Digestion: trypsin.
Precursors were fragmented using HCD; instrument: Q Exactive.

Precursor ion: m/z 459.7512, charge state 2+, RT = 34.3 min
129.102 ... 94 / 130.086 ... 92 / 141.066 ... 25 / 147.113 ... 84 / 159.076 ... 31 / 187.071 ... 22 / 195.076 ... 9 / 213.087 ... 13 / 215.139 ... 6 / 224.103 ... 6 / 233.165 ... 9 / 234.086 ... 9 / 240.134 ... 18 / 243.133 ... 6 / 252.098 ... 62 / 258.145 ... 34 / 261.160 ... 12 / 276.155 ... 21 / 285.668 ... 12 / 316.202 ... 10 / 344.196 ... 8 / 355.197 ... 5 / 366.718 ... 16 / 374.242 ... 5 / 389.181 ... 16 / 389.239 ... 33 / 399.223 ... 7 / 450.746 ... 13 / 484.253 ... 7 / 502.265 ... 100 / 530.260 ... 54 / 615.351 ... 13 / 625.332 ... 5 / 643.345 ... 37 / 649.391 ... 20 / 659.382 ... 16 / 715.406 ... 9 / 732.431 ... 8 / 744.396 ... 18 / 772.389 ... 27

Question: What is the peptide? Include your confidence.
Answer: [Carbamidomethyl]-TKENLEK, 85%

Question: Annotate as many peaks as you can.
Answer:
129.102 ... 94 [y(1)-H2O] / 130.086 ... 92 [y(1)-NH3] / 141.066 ... 25 [?] / 147.113 ... 84 [y(1)] / 159.076 ... 31 [b(1)] / 187.071 ... 22 [?] / 195.076 ... 9 [?] / 213.087 ... 13 [?] / 215.139 ... 6 [int(LE-CO)] / 224.103 ... 6 [?] / 233.165 ... 9 [?] / 234.086 ... 9 [?] / 240.134 ... 18 [?] / 243.133 ... 6 [int(LE)] / 252.098 ... 62 [?] / 258.145 ... 34 [y(2)-H2O] / 261.160 ... 12 [?] / 276.155 ... 21 [y(2)] / 285.668 ... 12 [?] / 316.202 ... 10 [?] / 344.196 ... 8 [?] / 355.197 ... 5 [?] / 366.718 ... 16 [?] / 374.242 ... 5 [?] / 389.181 ... 16 [?] / 389.239 ... 33 [y(3)] / 399.223 ... 7 [?] / 450.746 ... 13 [parent-H2O 2+] / 484.253 ... 7 [?] / 502.265 ... 100 [a(4)] / 530.260 ... 54 [b(4)] / 615.351 ... 13 [?] / 625.332 ... 5 [b(5)-H2O] / 643.345 ... 37 [b(5)] / 649.391 ... 20 [?] / 659.382 ... 16 [?] / 715.406 ... 9 [?] / 732.431 ... 8 [?] / 744.396 ... 18 [?] / 772.389 ... 27 [b(6)]

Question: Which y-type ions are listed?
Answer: y1, y2 and y3.

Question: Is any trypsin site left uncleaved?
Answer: Number missed: 1, directly after K2.